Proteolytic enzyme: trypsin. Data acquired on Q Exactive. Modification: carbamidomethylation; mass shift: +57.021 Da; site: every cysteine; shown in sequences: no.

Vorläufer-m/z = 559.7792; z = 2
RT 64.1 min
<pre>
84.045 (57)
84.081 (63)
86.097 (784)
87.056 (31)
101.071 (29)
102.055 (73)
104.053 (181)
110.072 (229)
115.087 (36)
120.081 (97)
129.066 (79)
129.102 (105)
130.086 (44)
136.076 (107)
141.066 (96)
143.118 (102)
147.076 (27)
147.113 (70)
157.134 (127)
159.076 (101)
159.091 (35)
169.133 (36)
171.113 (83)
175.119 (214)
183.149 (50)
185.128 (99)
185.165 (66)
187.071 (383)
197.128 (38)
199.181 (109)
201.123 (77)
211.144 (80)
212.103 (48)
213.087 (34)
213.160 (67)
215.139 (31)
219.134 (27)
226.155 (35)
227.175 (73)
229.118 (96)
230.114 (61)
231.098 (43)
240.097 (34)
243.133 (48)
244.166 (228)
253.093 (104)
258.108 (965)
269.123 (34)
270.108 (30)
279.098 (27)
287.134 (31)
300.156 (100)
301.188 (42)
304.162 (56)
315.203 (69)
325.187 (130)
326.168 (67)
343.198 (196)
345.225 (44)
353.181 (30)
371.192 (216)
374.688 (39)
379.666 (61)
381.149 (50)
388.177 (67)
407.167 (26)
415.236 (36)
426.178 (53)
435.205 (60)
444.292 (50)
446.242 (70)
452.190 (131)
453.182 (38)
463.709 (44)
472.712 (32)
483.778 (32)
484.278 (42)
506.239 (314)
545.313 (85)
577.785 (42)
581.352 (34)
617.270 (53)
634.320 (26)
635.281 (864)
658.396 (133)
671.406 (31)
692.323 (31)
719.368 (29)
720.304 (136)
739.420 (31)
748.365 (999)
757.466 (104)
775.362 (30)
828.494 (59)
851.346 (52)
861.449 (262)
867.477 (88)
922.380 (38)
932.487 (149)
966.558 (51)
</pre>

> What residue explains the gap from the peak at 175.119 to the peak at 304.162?
Observed 129.043, residue mass 129.043, matched to glutamate (E).

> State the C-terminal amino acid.
R, that is, arginine.

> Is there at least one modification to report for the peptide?
Negative.

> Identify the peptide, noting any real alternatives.
ADALIEAMER
Confidence: 0.99

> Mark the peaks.
y6 748.365, b3 258.108, y5 635.281, imm(L/I) 86.097, b2 187.071, y4 506.239, y7 861.449, b4 371.192, y1 175.119, a4 343.198, imm(M) 104.053, y8 932.487, internal-AL-CO 157.134, internal-LI-CO 199.181, a2 159.076, internal-DAL 300.156, internal-AL 185.128, internal-LI 227.175, imm(E) 102.055, a3 230.114, y3 435.205, imm(E-H2O) 84.045, y2 304.162, y5-H2O 617.270, internal-IE 243.133, b5 484.278, y6^2 374.688, b3-H2O 240.097, y2-NH3 287.134, internal-IE-CO 215.139, b4-H2O 353.181
Another precursor seems to contribute: DHSVVHGPDPLIVGASAHVIGR, 4+, precursor 559.05. Ions: b2 253.093, y3 345.225, y4 444.292, y5 581.352, y7 739.420, y9 867.477